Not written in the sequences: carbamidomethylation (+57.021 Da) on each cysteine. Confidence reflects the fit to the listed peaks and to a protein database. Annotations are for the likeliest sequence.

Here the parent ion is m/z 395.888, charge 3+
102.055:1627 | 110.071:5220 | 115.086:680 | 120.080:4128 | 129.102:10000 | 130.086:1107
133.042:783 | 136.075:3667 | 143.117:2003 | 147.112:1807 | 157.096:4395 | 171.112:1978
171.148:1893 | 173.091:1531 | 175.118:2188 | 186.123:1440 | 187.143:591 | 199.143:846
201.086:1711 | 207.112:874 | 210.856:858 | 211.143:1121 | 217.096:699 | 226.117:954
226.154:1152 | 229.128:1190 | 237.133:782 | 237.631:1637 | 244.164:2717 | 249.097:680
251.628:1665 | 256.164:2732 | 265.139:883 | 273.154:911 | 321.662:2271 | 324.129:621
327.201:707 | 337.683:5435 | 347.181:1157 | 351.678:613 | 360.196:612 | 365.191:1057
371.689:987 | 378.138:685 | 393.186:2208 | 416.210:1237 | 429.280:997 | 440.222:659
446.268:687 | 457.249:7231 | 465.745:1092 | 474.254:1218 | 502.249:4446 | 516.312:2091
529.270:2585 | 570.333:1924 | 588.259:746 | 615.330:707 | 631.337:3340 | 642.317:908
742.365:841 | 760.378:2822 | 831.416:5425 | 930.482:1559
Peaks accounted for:
| m/z | ion |
|---|---|
| 147.112 | y1 |
| 244.164 | y2 |
| 429.280 | y4 |
| 516.312 | y5 |
| 631.337 | y6 |
| 760.378 | y7 |
| 831.416 | y8 |
| 416.210 | y8(2+) |
| 930.482 | y9 |
| 465.745 | y9(2+) |
| 157.096 | b2 |
| 256.164 | b3 |
| 130.086 | y1-NH3 |
| 226.154 | y2-H2O |
| 742.365 | y7-H2O |
| 371.689 | y7-H2O(2+) |
| 129.102 | a2 |
| 273.154 | internal SGK |
| 327.201 | internal GVVA |
| 102.055 | immonium E |
Suggested sequence: VGVVAEDSGKPK (99%)
Elemental formula: C51H88N14O18; Calculated monoisotopic mass: 1184.6401 Da; Source protein: Protocadherin-like protein (LOC116305706, A0A6P8J133); Location: 3265-3276; Precursor neutral mass: 1184.642 Da; Stretches of unproven order: V1-G2, G9-K10

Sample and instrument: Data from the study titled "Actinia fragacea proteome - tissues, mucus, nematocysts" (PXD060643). Sample: Actinia fragacea. Experimental condition: extract: SDT buffer protein extract, trypsin digest. Proteolysis was carried out with trypsin. Mass spectrometer: Q Exactive HF.